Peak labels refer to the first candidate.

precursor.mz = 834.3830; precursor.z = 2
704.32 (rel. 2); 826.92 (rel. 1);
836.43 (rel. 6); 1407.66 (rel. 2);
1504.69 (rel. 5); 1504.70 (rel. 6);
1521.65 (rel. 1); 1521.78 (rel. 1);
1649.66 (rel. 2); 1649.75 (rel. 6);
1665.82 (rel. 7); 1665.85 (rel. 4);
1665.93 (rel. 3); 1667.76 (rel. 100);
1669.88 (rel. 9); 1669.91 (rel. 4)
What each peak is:
- 1407.66: y11
- 704.32: y11++
- 1504.69: y12
- 1521.65: b12
- 1667.76: parent
Top hit: YPNC(+57.02)EEITEKQEK
Assignment confidence: probable, 85%
Calculated mass: 1666.7509 Da; Explained intensity: 69%; Bond coverage: 3 of 12; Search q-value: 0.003; Measured neutral mass: 1666.751 Da; Peptide ends: one end was not made by the enzyme; Order not fixed by the main ion series: N3-E12

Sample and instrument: The sample was sourced from Chryseobacterium nematophagum. Sample details: material: culture supernatant (secreted proteins); genotype: wild type; time: overnight culture; extract: TCA precipitation. Peptides were produced with trypsin as the protease. The instrument in this experiment was timsTOF HT.